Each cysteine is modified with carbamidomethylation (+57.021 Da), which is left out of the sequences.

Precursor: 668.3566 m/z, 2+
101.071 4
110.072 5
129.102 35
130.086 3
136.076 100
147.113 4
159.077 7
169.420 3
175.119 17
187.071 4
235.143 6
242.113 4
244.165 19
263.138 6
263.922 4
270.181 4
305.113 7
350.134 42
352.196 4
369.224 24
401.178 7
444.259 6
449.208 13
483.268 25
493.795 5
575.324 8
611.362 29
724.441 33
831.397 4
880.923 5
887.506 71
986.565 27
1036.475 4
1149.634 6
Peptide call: DAYVYLKNPPR
Conf.: confident
Modifications: none
Formula: C62H94N16O17
Theoretical neutral mass: 1334.6983 Da
Precursor error: +0.3 ppm
Matched intensity: 79%
Backbone bonds with an ion: 8 of 10
Source protein: MICOS complex subunit MIC27 (APOOL, Q6UXV4)
Location: 99-109
Measured neutral mass: 1334.699 Da
Residues the ladder does not order: D1-A2
Annotation:
* 136.076 = Y immonium
* 159.077 = a2
* 175.119 = y1
* 187.071 = b2
* 235.143 = internal-YV-CO
* 263.138 = internal-YV
* 350.134 = b3
* 352.196 = y3-NH3
* 369.224 = y3
* 444.259 = y7++
* 449.208 = b4
* 483.268 = y4
* 493.795 = y8++
* 575.324 = y9++
* 611.362 = y5
* 724.441 = y6
* 887.506 = y7
* 986.565 = y8
* 1149.634 = y9

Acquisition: Species sampled: Homo sapiens. Experimental condition: run type: fraction series; material: kidney cortex biopsy, pooled; fraction: gel slice 17. Proteolysis was carried out with trypsin. Data acquired on Q Exactive HF.